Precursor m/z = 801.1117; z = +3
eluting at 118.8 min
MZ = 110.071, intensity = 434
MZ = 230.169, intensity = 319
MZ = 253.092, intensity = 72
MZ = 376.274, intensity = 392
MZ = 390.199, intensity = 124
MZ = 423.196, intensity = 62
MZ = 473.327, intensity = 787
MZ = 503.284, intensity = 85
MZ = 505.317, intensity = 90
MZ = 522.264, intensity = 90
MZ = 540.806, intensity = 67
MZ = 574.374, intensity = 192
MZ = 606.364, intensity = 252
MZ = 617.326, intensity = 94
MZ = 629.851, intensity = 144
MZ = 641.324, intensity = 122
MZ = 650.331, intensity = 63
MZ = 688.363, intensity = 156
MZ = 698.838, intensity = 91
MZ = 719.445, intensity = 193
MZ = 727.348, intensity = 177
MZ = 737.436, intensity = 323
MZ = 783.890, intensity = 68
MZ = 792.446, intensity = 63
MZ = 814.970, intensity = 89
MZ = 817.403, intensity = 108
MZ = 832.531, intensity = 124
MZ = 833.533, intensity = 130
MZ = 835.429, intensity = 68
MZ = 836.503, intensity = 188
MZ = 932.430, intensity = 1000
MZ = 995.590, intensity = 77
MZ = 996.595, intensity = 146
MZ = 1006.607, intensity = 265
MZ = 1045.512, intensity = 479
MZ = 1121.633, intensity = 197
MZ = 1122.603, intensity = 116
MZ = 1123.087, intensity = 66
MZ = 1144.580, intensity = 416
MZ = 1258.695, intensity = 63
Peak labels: {"y1": 376.274, "y2": 473.327, "y3": 574.374, "y4": 737.436, "y5": 836.503, "y7": 1006.607, "b1": 390.199, "b2": 503.284, "b3": 617.326, "b4": 688.363, "b5": 817.403, "b6": 932.430, "b7": 1045.512, "b8": 1144.580, "b9(2+)": 641.324, "imm H": 110.071, "cleaved tag": 230.169}
ID: (tmt)-C(cam)INAEDIVHNGIVYTPK(tmt) [fairly high]
Modified residues: a TMT 6/10/11-plex tag on the N-terminus, carbamidomethylation on C1 and a TMT 6/10/11-plex tag on K17
Bonds covered: 15 of 16
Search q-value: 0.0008
Source protein: Pregnancy zone protein-like (PZP, A0ABI7YCX2)
Species: Felis catus
Neutral mass: 2400.313 Da
Order not fixed by the main ion series: G11-I12

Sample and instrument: Sample: Felis catus. The peptides result from digestion with trypsin. For these measurements the instrument was Orbitrap Fusion Lumos.